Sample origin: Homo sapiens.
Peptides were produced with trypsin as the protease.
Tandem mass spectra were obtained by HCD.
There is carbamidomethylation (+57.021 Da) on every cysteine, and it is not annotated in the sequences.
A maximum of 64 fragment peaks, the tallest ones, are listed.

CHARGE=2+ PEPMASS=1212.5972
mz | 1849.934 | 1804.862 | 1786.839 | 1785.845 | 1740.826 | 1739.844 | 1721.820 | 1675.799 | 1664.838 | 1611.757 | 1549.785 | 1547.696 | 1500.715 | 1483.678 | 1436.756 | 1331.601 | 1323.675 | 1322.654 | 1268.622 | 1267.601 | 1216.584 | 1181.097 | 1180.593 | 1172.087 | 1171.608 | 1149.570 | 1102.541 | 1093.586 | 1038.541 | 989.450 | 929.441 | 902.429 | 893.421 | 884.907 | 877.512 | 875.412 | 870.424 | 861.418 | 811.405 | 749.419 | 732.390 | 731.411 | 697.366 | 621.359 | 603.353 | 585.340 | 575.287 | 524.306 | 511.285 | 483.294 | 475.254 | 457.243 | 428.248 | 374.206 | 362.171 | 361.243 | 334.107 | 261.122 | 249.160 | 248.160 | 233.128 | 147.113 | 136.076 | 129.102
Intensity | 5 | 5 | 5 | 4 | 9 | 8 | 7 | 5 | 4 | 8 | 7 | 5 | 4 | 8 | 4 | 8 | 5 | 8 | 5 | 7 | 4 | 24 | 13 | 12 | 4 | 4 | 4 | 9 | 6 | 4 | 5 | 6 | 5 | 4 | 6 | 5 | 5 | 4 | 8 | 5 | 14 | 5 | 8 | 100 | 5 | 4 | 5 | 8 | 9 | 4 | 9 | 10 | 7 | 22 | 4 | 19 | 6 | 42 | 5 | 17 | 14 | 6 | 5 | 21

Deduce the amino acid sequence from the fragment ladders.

The precursor at m/z 1212.5972, charge 2+, has a neutral mass of 2423.180 Da.

Take water plus a proton (19.018) as the start and read the y series from the C-terminus:
y1 147.113: +128.095 = K
y2 248.160: +101.047 = T
y3 361.243: +113.083 = L/I
y4 524.306: +163.063 = Y
y5 621.359: +97.053 = P
y6 749.419: +128.060 = Q
y7 877.512: +128.093 = K
y9 1093.586: +216.074 = maybe D + T, or E + S; order not shown
y11 1322.654: +229.068 = maybe D + N; order not shown
y13 1549.785: +227.131 = maybe A + R, or L/I + N, or Q + V; order not shown
Last y ion to MH+: 874.40 = a stretch of undetermined residues

The b series goes from the N-terminus, and its starting value is a proton (1.007):
b? 428.248: +427.241 = a stretch of undetermined residues
b? 575.287: +147.039 = M(+15.99)
b? 875.412: +300.125 = maybe H + Y, or N + W; order not shown
b? 989.450: +114.038 = N
b? 1102.541: +113.091 = L/I
b? 1216.584: +114.043 = N
b? 1331.601: +115.017 = D

Combined: (427.241 Da)M[Oxidation](300.125 Da)NLND(216.074 Da)KQPYLTK. These steps give only the mass of each gap. L stands for leucine or isoleucine, which have the same mass.

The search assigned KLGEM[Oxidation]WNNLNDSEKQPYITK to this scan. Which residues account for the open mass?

- KLGE: calculated 427.243, observed 427.241
- WN: calculated 300.122, observed 300.125
- SE: calculated 216.075, observed 216.074
The whole peptide comes to 2423.179 Da, against 2423.180 measured.

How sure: 0.99
Peak labels: {"621.359": "y(5)", "261.122": "int PY", "1181.097": "p-CH4SO 2+ isotope", "374.206": "int PYI", "129.102": "y(1)-H2O", "361.243": "y(3)", "248.160": "y(2)", "732.390": "y(6)-NH3", "233.128": "int PY-CO", "1180.593": "p-CH4SO 2+", "511.285": "b(5)-CH4SO", "475.254": "int PYIT", "1093.586": "y(9)", "1331.601": "b(11)", "1739.844": "b(15)-CH4SO", "1483.678": "b(13)-CH4SO", "1322.654": "y(11)", "524.306": "y(4)", "811.405": "b(7)-CH4SO", "697.366": "b(6)-CH4SO", "1267.601": "b(11)-CH4SO", "1549.785": "y(13)", "428.248": "b(4)", "877.512": "y(7)", "147.113": "y(1)", "1038.541": "b(9)-CH4SO", "902.429": "b(15) 2+", "334.107": "int GEM[Oxidation]", "1786.839": "b(15)-H2O isotope", "575.287": "b(5)", "1547.696": "b(13)", "875.412": "b(7)", "731.411": "y(6)-H2O", "603.353": "y(5)-H2O", "749.419": "y(6)", "1675.799": "b(14)", "136.076": "Imm-Y", "893.421": "b(15)-H2O 2+", "1849.934": "y(15)", "1102.541": "b(9)", "1216.584": "b(10)", "989.450": "b(8)", "1785.845": "b(15)-H2O"}